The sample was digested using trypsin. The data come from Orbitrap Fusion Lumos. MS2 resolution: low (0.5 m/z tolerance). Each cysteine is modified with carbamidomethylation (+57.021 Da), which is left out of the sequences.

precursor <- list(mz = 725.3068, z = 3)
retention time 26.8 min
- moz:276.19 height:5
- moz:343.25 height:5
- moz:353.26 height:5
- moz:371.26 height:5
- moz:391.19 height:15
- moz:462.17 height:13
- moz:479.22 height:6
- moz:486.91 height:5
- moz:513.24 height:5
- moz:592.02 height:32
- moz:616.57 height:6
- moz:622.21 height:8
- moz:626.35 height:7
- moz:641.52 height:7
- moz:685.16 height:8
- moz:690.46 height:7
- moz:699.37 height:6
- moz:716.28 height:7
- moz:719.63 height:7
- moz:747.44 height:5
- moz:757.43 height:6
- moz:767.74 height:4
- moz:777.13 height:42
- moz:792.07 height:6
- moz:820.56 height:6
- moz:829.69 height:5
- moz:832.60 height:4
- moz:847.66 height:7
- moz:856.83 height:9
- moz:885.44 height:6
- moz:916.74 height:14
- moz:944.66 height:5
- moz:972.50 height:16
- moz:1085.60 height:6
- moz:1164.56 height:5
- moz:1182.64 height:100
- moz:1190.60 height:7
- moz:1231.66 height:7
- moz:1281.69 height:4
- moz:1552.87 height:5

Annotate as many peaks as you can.
626.35 -> y5, 757.43 -> y6, 885.44 -> y7, 972.50 -> y8, 486.91 -> y8++, 1085.60 -> y9, 1182.64 -> y10, 592.02 -> y10++, 1281.69 -> y11, 641.52 -> y11++, 685.16 -> y12++, 1552.87 -> y14, 777.13 -> y14++, 856.83 -> y15++, 276.19 -> b2, 391.19 -> b3, 462.17 -> b4, 622.21 -> b5

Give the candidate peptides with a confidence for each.
#1 CDDACPSSVPLSQMHNEAR - 0.99

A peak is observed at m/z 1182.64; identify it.
The m/z 1182.64 peak is y10, meaning the last 10 residues (PLSQMHNEAR), charge 1+.

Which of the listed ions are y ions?
y5, y6, y7, y8, y9, y10, y11, y12, y14 and y15.

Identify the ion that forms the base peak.
m/z 1182.64 = y10; the last 10 residues (PLSQMHNEAR), charge 1+.

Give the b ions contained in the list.
b2, b3, b4 and b5.